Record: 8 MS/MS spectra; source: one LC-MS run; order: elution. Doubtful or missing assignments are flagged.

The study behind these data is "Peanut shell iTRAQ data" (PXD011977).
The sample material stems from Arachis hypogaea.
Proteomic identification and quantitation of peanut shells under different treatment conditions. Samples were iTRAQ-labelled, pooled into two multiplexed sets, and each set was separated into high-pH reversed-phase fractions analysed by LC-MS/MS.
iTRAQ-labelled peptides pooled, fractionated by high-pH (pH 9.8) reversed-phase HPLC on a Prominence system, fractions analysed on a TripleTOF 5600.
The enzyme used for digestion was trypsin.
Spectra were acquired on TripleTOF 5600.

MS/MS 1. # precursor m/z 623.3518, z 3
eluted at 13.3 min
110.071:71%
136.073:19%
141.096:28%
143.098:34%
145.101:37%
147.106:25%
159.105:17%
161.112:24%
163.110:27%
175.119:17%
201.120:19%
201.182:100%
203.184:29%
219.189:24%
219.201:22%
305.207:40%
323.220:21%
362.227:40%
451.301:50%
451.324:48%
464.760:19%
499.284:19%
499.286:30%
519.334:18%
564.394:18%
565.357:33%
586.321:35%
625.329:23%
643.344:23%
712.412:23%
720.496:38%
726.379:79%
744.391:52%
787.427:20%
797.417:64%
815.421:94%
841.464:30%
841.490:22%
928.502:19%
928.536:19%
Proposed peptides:
1. [iTRAQ8plex]-GHSGTALVEFNK[iTRAQ8plex] (confidence 0.99)
Marked peaks:
110.071:71% immonium H
136.073:19% ?
141.096:28% ?
143.098:34% ?
145.101:37% ?
147.106:25% ?
159.105:17% ?
161.112:24% ?
163.110:27% ?
175.119:17% ?
201.120:19% ?
201.182:100% ?
203.184:29% ?
219.189:24% ?
219.201:22% ?
305.207:40% ?
323.220:21% ?
362.227:40% b1
451.301:50% ?
451.324:48% y1
464.760:19% b7(2+)
499.284:19% ?
499.286:30% b2
519.334:18% ?
564.394:18% ?
565.357:33% y2
586.321:35% b3
625.329:23% b4-H2O
643.344:23% b4
712.412:23% y3
720.496:38% ?
726.379:79% b5-H2O
744.391:52% b5
787.427:20% a6
797.417:64% b6-H2O
815.421:94% b6
841.464:30% y4
841.490:22% ?
928.502:19% b7
928.536:19% ?

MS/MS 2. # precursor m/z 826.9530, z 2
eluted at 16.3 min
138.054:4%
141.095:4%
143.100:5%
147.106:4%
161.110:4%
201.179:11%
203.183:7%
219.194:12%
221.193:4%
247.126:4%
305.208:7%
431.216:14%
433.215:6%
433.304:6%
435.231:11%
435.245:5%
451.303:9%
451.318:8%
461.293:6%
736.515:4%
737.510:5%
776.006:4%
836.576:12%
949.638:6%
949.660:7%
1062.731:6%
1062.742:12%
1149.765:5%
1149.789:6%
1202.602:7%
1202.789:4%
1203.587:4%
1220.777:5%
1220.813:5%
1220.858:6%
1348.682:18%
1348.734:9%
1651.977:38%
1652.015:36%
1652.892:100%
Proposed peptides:
1. [iTRAQ8plex]-GVSYTFGADK[iTRAQ8plex] (confidence 0.60)
Marked peaks:
138.054:4% ?
141.095:4% ?
143.100:5% ?
147.106:4% ?
161.110:4% ?
201.179:11% ?
203.183:7% ?
219.194:12% ?
221.193:4% ?
247.126:4% ?
305.208:7% ?
431.216:14% ?
433.215:6% ?
433.304:6% a2
435.231:11% ?
435.245:5% ?
451.303:9% ?
451.318:8% y1
461.293:6% ?
736.515:4% ?
737.510:5% ?
776.006:4% ?
836.576:12% ?
949.638:6% ?
949.660:7% ?
1062.731:6% ?
1062.742:12% ?
1149.765:5% ?
1149.789:6% ?
1202.602:7% b9
1202.789:4% ?
1203.587:4% ?
1220.777:5% ?
1220.813:5% ?
1220.858:6% ?
1348.682:18% ?
1348.734:9% ?
1651.977:38% ?
1652.015:36% ?
1652.892:100% ?

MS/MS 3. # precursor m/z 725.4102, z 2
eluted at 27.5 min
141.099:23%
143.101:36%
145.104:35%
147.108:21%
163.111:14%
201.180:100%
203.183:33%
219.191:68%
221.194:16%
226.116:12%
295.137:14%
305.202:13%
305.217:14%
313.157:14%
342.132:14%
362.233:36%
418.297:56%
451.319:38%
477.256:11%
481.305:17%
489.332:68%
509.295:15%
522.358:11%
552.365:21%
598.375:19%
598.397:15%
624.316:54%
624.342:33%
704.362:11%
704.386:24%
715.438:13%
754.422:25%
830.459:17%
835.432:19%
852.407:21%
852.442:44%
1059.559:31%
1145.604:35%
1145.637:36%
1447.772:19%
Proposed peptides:
1. [iTRAQ8plex]-GFDLDFK[iTRAQ8plex] (confidence 0.90)
Marked peaks:
141.099:23% ?
143.101:36% ?
145.104:35% ?
147.108:21% ?
163.111:14% ?
201.180:100% ?
203.183:33% ?
219.191:68% ?
221.194:16% ?
226.116:12% ?
295.137:14% ?
305.202:13% ?
305.217:14% ?
313.157:14% ?
342.132:14% ?
362.233:36% b1
418.297:56% ?
451.319:38% y1
477.256:11% ?
481.305:17% a2
489.332:68% ?
509.295:15% b2
522.358:11% ?
552.365:21% ?
598.375:19% ?
598.397:15% y2
624.316:54% ?
624.342:33% ?
704.362:11% ?
704.386:24% ?
715.438:13% ?
754.422:25% ?
830.459:17% ?
835.432:19% ?
852.407:21% ?
852.442:44% b5
1059.559:31% ?
1145.604:35% ?
1145.637:36% ?
1447.772:19% ?

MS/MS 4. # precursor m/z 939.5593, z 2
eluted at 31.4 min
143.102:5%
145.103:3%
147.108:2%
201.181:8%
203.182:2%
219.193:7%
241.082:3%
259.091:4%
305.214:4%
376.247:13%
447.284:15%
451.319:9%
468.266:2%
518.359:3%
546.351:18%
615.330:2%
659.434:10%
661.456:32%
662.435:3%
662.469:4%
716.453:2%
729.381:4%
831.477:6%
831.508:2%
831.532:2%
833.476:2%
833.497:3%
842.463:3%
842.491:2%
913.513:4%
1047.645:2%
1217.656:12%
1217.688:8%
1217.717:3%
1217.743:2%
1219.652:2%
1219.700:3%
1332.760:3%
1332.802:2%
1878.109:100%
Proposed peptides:
1. [iTRAQ8plex]-AAVIGDTIGDPLK[iTRAQ8plex] (confidence 0.99)
Marked peaks:
143.102:5% ?
145.103:3% ?
147.108:2% ?
201.181:8% ?
203.182:2% ?
219.193:7% ?
241.082:3% ?
259.091:4% ?
305.214:4% ?
376.247:13% b1
447.284:15% b2
451.319:9% y1
468.266:2% ?
518.359:3% a3
546.351:18% b3
615.330:2% ?
659.434:10% b4
661.456:32% y3
662.435:3% ?
662.469:4% ?
716.453:2% b5
729.381:4% ?
831.477:6% b6
831.508:2% ?
831.532:2% ?
833.476:2% ?
833.497:3% y5
842.463:3% ?
842.491:2% ?
913.513:4% ?
1047.645:2% y7
1217.656:12% b10
1217.688:8% ?
1217.717:3% ?
1217.743:2% ?
1219.652:2% y9
1219.700:3% ?
1332.760:3% y10
1332.802:2% ?
1878.109:100% precursor

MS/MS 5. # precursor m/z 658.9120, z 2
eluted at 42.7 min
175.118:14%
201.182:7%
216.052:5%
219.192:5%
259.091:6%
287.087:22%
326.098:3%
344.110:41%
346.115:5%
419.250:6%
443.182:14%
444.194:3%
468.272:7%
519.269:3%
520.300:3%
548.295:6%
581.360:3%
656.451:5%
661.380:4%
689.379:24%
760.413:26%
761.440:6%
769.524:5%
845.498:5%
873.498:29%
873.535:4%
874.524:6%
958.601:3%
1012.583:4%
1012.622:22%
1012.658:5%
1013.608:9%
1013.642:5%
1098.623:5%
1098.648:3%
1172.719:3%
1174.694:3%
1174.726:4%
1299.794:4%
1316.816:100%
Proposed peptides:
1. [iTRAQ8plex]-NEILALLAR (confidence 0.90)
Marked peaks:
175.118:14% y1
201.182:7% ?
216.052:5% ?
219.192:5% ?
259.091:6% ?
287.087:22% ?
326.098:3% ?
344.110:41% ?
346.115:5% ?
419.250:6% b1
443.182:14% ?
444.194:3% ?
468.272:7% ?
519.269:3% ?
520.300:3% a2
548.295:6% b2
581.360:3% ?
656.451:5% y6
661.380:4% b3
689.379:24% ?
760.413:26% ?
761.440:6% ?
769.524:5% y7
845.498:5% b5
873.498:29% ?
873.535:4% ?
874.524:6% ?
958.601:3% ?
1012.583:4% ?
1012.622:22% ?
1012.658:5% ?
1013.608:9% ?
1013.642:5% ?
1098.623:5% ?
1098.648:3% ?
1172.719:3% ?
1174.694:3% ?
1174.726:4% ?
1299.794:4% ?
1316.816:100% precursor

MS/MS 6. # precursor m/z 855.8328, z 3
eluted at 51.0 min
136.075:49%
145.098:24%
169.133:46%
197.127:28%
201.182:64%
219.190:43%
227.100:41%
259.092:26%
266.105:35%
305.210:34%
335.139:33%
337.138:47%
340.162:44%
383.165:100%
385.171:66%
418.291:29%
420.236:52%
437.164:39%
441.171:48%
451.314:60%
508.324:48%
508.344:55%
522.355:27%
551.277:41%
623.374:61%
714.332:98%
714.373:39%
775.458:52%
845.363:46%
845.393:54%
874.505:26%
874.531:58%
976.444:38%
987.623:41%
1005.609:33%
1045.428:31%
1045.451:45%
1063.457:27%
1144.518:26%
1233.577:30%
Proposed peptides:
1. [iTRAQ8plex]-LVGSNVLVSGMQGLGVDIAK[iTRAQ8plex] (confidence 0.90)
Marked peaks:
136.075:49% ?
145.098:24% ?
169.133:46% ?
197.127:28% ?
201.182:64% ?
219.190:43% ?
227.100:41% ?
259.092:26% ?
266.105:35% ?
305.210:34% cleaved tag
335.139:33% ?
337.138:47% ?
340.162:44% ?
383.165:100% ?
385.171:66% ?
418.291:29% b1
420.236:52% ?
437.164:39% ?
441.171:48% ?
451.314:60% y1
508.324:48% ?
508.344:55% ?
522.355:27% y2
551.277:41% ?
623.374:61% ?
714.332:98% ?
714.373:39% ?
775.458:52% b5
845.363:46% ?
845.393:54% ?
874.505:26% ?
874.531:58% b6
976.444:38% ?
987.623:41% b7
1005.609:33% ?
1045.428:31% ?
1045.451:45% ?
1063.457:27% ?
1144.518:26% ?
1233.577:30% ?

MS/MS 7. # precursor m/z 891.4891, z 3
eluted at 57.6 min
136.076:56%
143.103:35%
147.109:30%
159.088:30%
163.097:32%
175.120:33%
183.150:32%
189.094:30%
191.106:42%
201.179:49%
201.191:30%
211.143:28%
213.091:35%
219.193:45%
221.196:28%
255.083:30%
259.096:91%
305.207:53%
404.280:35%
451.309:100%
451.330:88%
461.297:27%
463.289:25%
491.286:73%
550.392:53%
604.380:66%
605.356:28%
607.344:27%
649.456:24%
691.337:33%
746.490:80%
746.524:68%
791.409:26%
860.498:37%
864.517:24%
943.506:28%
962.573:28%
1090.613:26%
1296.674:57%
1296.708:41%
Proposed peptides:
1. [iTRAQ8plex]-WIQQTFMGLVDSSEPVVK[iTRAQ8plex] (confidence 0.90)
Marked peaks:
136.076:56% ?
143.103:35% ?
147.109:30% ?
159.088:30% ?
163.097:32% ?
175.120:33% ?
183.150:32% ?
189.094:30% ?
191.106:42% ?
201.179:49% ?
201.191:30% ?
211.143:28% ?
213.091:35% ?
219.193:45% ?
221.196:28% ?
255.083:30% ?
259.096:91% ?
305.207:53% ?
404.280:35% ?
451.309:100% y1
451.330:88% ?
461.297:27% ?
463.289:25% a1
491.286:73% b1
550.392:53% y2
604.380:66% b2
605.356:28% ?
607.344:27% ?
649.456:24% y3
691.337:33% ?
746.490:80% ?
746.524:68% ?
791.409:26% ?
860.498:37% b4
864.517:24% ?
943.506:28% ?
962.573:28% y6
1090.613:26% b6-H2O
1296.674:57% b8
1296.708:41% ?

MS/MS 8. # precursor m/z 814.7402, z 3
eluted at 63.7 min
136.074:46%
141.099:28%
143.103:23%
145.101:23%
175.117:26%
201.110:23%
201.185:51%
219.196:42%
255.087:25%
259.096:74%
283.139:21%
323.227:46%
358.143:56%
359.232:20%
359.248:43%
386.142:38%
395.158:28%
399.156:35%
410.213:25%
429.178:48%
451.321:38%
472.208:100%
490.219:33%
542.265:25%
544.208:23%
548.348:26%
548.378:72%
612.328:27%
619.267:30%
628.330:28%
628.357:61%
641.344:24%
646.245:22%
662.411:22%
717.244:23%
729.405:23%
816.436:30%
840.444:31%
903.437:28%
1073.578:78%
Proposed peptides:
1. [Acetyl]-MDPMEALVAQIQGLSSTPGDIAR (confidence 0.90)
Marked peaks:
136.074:46% ?
141.099:28% ?
143.103:23% ?
145.101:23% ?
175.117:26% y1
201.110:23% ?
201.185:51% ?
219.196:42% ?
255.087:25% ?
259.096:74% ?
283.139:21% ?
323.227:46% ?
358.143:56% a3
359.232:20% y3
359.248:43% ?
386.142:38% b3
395.158:28% ?
399.156:35% ?
410.213:25% ?
429.178:48% int(PMEA)
451.321:38% ?
472.208:100% ?
490.219:33% ?
542.265:25% ?
544.208:23% ?
548.348:26% ?
548.378:72% ?
612.328:27% ?
619.267:30% ?
628.330:28% y6
628.357:61% ?
641.344:24% ?
646.245:22% ?
662.411:22% ?
717.244:23% b6
729.405:23% ?
816.436:30% y8
840.444:31% ?
903.437:28% y9
1073.578:78% y11